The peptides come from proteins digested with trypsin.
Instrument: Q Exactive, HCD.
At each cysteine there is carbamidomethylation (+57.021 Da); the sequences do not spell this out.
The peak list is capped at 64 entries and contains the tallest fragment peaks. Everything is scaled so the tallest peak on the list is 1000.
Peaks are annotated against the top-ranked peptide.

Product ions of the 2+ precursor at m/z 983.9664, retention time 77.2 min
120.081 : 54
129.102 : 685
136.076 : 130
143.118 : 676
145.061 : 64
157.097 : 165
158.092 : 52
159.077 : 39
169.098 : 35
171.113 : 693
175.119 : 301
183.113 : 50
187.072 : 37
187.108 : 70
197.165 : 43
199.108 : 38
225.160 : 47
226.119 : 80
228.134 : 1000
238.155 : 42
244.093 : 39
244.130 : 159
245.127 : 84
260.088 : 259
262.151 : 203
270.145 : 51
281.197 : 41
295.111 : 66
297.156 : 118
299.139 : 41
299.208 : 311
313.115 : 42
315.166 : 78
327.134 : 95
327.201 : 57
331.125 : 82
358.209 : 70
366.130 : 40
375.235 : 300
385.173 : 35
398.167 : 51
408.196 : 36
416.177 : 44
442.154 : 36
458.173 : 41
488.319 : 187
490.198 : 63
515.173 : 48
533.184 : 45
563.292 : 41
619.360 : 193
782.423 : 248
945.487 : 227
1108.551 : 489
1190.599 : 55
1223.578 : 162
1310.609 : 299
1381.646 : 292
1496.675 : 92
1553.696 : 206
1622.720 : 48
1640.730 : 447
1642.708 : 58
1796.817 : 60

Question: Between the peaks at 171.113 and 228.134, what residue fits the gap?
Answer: A difference of 57.021 is observed; it matches glycine (G), residue mass 57.021.

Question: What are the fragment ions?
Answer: 175.119 is y(1) +R, 262.151 is y(2) +S, 375.235 is y(3) +L, 488.319 is y(4) +I, 619.360 is y(5) +M, 782.423 is y(6) +Y, 945.487 is y(7) +Y, 1108.551 is y(8) +Y, 1223.578 is y(9) +D, 1310.609 is y(10) +S, 1381.646 is y(11) +A, 1496.675 is y(12) +D, 1553.696 is y(13) +G, 1640.730 is y(14) +S, 1796.817 is y(16) +GV, 171.113 is b(2) +AV, 228.134 is b(3) +G, 327.201 is b(4) +V, 158.092 is y(1)-NH3, 245.127 is y(2)-NH3, 358.209 is y(3)-NH3, 1622.720 is y(14)-H2O, 143.118 is a(2), 299.208 is a(4), 129.102 is int VG-CO, 145.061 is int SG, 157.097 is int VG, 159.077 is int AS, 169.098 is int VS-H2O, 187.072 is int DA, 187.108 is int VS, 226.119 is int GVS-H2O, 244.093 is int GDA, 244.130 is int GVS, 260.088 is int SGD, 295.111 is int YM, 299.139 is int YY-CO, 327.134 is int YY, 331.125 is int SGDA, 366.130 is int SDY, 408.196 is int YMI, 458.173 is int YYM, 490.198 is int YYY, 136.076 is Imm-Y

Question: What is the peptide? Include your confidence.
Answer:
  AVGVSGDASDYYYMILSR	very high

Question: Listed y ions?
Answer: y1, y2, y3, y4, y5, y6, y7, y8, y9, y10, y11, y12, y13, y14 and y16.

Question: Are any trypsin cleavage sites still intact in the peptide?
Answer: It has none.